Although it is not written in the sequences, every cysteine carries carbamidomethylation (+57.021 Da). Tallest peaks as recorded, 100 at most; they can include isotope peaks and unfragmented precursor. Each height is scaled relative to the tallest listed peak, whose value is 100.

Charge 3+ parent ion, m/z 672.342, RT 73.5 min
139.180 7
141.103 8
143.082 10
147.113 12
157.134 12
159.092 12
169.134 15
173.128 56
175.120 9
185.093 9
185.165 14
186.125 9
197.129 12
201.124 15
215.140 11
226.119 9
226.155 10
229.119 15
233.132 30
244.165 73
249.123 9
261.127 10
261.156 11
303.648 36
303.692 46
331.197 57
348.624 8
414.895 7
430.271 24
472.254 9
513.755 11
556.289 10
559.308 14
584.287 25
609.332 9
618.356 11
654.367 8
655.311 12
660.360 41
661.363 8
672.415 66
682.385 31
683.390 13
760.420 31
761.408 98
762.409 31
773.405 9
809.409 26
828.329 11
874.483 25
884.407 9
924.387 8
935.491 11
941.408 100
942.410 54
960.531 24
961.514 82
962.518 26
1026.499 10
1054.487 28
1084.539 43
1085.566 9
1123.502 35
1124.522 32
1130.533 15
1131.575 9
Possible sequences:
#1 LDFAHANDGISLTTQ(deam)VSPK [0.99]
PTMs: deamidation on Q15; Chemical formula: C88H139N23O31; Calculated monoisotopic mass: 2014.0007 Da; Matched intensity: 58%; Source protein: Formate acetyltransferase (pfl, Q59934); Organism: Streptococcus mutans
Peaks accounted for:
147.113,y1
244.165,y2
331.197,y3
430.271,y4
559.308,y5
660.360,y6
761.408,y7
874.483,y8
961.514,y9
229.119,b2
584.287,b5
655.311,b6
884.407,b8
941.408,b9
1054.487,b10
226.155,y2-H2O
472.254,y9-H2O 2+
924.387,b9-NH3
1123.502,b11-H2O
1124.522,b11-NH3
201.124,a2
556.289,a5
1026.499,a10
185.093,SP internal
197.129,LT-H2O internal
215.140,LT internal
661.363,y6 iso1
762.409,y7 iso1
942.410,b9 iso1
962.518,y9 iso1

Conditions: Species sampled: Streptococcus mutans serotype C. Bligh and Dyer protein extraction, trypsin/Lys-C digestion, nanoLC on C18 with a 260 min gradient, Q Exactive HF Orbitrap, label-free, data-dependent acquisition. Conditions of this sample: material: cytoplasmic membrane; medium: Terleckyj defined medium; genotype: wild type. Proteins were cut into peptides with trypsin. Instrument = Q Exactive HF.